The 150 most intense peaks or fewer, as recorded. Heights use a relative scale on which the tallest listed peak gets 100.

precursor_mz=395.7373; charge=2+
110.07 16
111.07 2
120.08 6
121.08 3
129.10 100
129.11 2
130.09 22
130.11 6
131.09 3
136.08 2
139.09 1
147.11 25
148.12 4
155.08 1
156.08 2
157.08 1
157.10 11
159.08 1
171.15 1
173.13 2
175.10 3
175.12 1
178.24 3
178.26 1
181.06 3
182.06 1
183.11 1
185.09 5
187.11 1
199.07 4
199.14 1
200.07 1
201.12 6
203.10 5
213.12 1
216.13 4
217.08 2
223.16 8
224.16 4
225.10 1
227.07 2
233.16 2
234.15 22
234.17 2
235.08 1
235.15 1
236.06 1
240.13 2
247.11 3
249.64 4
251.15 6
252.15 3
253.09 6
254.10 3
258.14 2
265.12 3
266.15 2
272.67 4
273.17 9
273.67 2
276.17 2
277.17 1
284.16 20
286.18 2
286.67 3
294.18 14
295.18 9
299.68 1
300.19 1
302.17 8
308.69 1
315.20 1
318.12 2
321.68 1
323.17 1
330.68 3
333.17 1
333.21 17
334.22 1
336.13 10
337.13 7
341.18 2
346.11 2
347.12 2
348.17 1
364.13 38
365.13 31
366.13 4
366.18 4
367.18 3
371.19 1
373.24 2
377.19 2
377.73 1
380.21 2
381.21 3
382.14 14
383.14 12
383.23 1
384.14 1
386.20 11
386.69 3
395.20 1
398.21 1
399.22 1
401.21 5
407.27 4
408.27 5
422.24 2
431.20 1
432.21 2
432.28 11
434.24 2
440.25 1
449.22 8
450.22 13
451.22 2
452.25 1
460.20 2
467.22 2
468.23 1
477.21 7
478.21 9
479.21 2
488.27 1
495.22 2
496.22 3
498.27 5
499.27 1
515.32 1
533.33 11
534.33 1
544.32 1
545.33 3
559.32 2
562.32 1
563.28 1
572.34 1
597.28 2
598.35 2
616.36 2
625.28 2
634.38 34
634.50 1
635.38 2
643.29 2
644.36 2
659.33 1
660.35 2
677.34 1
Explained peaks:
129.10	a2
130.09	y1-17
130.11	a2 13C
131.09	y1-17 13C
139.09	b2-18
147.11	y1
148.12	y1 13C
157.10	b2
171.15	internal VV-28
173.13	internal VT-28
183.11	internal VT-18
185.09	internal TT-18
187.11	internal VS
199.14	internal VV
201.12	internal VT
203.10	internal TT
216.13	y2-18
234.15	y2
235.15	y2 13C
240.13	b3-18
258.14	b3
284.16	internal VTT-18
286.18	internal VVS
300.19	internal TVV
302.17	internal VTT
308.69	y6-18^2+
315.20	y3-18
333.21	y3
334.22	y3 13C
341.18	b4-18
432.28	y4
440.25	b5-18
515.32	y5-18
533.33	y5
534.33	y5 13C
616.36	y6-18
634.38	y6
635.38	y6 13C
644.36	b7
Proposed peptide: GVTTVVSK (99%)
Mods: none; Monoisotopic mass: 789.4596 Da; Bonds covered: 6 of 7; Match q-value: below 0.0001

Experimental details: Organism of origin: Moorella thermoacetica ATCC 39073. The sample: strain: ATCC 39073. The protein sample was treated with trypsin for digestion. Tandem mass spectra were obtained on Orbitrap Fusion Lumos by means of HCD fragmentation.